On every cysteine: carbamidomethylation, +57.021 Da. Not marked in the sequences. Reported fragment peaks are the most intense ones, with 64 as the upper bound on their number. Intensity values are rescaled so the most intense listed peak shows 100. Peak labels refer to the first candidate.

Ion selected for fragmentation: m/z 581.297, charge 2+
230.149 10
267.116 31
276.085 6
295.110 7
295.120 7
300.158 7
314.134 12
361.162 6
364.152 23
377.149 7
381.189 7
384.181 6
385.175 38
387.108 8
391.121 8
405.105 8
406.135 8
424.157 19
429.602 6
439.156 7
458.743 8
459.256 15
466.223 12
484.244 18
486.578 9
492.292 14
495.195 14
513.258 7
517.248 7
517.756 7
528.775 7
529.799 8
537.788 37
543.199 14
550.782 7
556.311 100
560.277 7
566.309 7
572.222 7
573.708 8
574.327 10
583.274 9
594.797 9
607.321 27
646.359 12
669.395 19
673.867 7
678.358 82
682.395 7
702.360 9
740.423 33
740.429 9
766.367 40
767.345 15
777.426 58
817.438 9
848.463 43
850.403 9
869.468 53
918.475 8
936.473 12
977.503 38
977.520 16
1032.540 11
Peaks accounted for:
mz,ion
492.292,y4
607.321,y5
678.358,y6
777.426,y7
848.463,y8
977.503,y9
537.788,y10++
314.134,b3
385.175,b4
484.244,b5
528.775,y10-H2O++
466.223,b5-H2O
300.158,internal EAV
583.274,internal PEAVAD
Candidates: {"SPEAVADGFIR": "high, 99%"}
Modifications: none; Chemical formula: C51H80N14O17; Bonds covered: 7 of 10; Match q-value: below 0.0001; Protein's organism: Brucella abortus; Neutral mass: 1160.579 Da; Residues the ladder does not order: G8-R11
Probably mixed in: MYEALPTGPGK (2+), giving b2 295.110, b3 424.157, y5 459.256, b4 495.195, y6 556.311, y7 669.395, y8 740.429, y9 869.468, y10 1032.540

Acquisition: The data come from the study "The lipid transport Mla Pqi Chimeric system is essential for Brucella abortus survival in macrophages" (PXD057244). Sampled organism(s): Brucella abortus. Cells lysed with DDM buffer and sonicated; avidin blocking; MpcA-StrepTag affinity purification on MagStrep XT beads; FASP tryptic digestion; LC-MS/MS on a timsTOF Pro. Experimental condition: material: cell lysate; extract: Strep-tag affinity pull-down of MpcA (MagStrep XT beads). Digest: trypsin. Instrument | timsTOF Pro.